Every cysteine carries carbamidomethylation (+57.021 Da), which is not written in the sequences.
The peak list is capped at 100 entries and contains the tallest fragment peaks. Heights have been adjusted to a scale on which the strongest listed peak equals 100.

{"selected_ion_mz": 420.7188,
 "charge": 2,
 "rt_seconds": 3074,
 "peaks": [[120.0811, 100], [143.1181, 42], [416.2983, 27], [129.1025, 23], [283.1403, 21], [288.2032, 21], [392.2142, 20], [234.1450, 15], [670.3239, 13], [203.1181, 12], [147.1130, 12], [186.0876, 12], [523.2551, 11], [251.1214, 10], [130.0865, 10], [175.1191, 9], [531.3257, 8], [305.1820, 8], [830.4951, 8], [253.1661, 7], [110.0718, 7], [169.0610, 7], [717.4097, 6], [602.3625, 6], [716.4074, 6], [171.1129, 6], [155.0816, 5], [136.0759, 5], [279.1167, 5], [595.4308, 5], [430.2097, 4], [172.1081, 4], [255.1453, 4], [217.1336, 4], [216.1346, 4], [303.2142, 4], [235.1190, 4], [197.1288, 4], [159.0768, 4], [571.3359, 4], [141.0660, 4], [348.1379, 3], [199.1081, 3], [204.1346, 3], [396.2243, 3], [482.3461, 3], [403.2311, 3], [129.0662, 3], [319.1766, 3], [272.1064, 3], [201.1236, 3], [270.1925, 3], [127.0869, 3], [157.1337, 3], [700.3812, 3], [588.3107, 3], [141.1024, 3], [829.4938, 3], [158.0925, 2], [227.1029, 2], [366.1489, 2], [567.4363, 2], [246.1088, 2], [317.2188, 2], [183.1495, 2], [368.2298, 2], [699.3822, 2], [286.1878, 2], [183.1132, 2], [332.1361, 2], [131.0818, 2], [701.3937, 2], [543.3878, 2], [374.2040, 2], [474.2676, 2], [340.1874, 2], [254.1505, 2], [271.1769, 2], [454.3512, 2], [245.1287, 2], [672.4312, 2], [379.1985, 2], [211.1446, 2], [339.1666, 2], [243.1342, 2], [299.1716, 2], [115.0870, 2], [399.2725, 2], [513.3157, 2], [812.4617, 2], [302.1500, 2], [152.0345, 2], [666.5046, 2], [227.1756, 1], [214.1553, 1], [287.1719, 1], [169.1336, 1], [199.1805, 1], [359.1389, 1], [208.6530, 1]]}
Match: GLFMSASK
Confidence: 0.99
Chemical formula: C37H61N9O11S; Mass error: +2.3 ppm; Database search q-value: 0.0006; Protein match: SEC14-like protein 4 (Sec14l4, Q8R0F9); Residues: 110-117; Organism: Mus musculus; Neutral mass: 839.423 Da; Order not fixed by the main ion series: G1-L2
Peaks accounted for: 147.11 = y1, 234.15 = y2, 305.18 = y3, 392.21 = y4, 523.26 = y5, 670.32 = y6, 171.11 = b2, 129.10 = y1-H2O, 130.09 = y1-NH3, 216.13 = y2-H2O, 287.17 = y3-H2O, 374.20 = y4-H2O, 143.12 = a2, 246.11 = internal SAS, 348.14 = internal FMS-H2O, 366.15 = internal FMS, 120.08 = immonium F
Likely co-fragmented peptide: FPGQLNADLRK (3+), giving 245.13 = b2, 302.15 = b3, 303.21 = y2, 416.30 = y3, 430.21 = b4, 531.33 = y4, 602.36 = y5, 716.41 = y6, 829.49 = y7

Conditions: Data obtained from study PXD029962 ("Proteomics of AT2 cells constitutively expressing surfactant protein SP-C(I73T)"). The sample derives from Mus musculus. Proteolysis was carried out with trypsin. Run on Q Exactive HF, fragmented with HCD.